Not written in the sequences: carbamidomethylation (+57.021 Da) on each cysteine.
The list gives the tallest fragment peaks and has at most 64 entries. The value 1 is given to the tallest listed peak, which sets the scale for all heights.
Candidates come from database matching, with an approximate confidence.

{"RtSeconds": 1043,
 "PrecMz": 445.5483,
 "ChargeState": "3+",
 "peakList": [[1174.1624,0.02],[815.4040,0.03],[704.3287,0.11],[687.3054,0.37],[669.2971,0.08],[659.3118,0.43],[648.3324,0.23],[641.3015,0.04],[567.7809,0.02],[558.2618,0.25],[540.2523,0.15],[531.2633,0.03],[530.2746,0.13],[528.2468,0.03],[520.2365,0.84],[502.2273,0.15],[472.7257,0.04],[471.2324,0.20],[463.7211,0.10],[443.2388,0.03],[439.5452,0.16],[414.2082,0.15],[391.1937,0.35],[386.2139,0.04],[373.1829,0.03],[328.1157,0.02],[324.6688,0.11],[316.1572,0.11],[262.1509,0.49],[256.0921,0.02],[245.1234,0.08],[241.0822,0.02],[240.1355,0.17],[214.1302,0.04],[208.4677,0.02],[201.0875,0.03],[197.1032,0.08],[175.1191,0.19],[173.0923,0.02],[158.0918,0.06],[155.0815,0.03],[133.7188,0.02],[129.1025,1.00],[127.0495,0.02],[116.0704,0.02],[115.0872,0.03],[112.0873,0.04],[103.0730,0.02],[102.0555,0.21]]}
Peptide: GRAEGSEKEESR
Reliability: 0.99
Modified residues: none | Molecular formula: C51H87N19O23 | Precursor error: +0.6 ppm | Backbone bonds with an ion: 9 of 11 | Protein match: Leucine-rich repeat-containing protein 47 (LRRC47, Q8N1G4) | Position in protein: 270-281 | Residues the ladder does not order: G1-R2, A3-E4
Fragment assignments: Imm-E at 102.0555, Imm-R-NH3 at 112.0873, y1-NH3+ at 158.0918, int(AE-CO) at 173.0923, y1+ at 175.1191, b2-NH3+ at 197.1032, int(AE) at 201.0875, b2+ at 214.1302, y2-NH3+ at 245.1234, y2+ at 262.1509, y5-NH3++ at 316.1572, y5++ at 324.6688, y3-H2O+ at 373.1829, a4+ at 386.2139, y3+ at 391.1937, b4+ at 414.2082, precursor-H2O+++ at 439.5452, a5+ at 443.2388, b9-H2O++ at 463.7211, b5+ at 471.2324, b9++ at 472.7257, y4-H2O+ at 502.2273, y4+ at 520.2365, b10-H2O++ at 528.2468, b6-H2O+ at 540.2523, b6+ at 558.2618, y5+ at 648.3324, a7+ at 659.3118, b7-H2O+ at 669.2971, b7+ at 687.3054, b8+ at 815.4040

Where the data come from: The sample under study is from Homo sapiens. The sample: run type: fraction series; material: kidney cortex biopsy, pooled; fraction: gel slice 10. Proteolysis: trypsin. For these measurements the instrument was Q Exactive HF.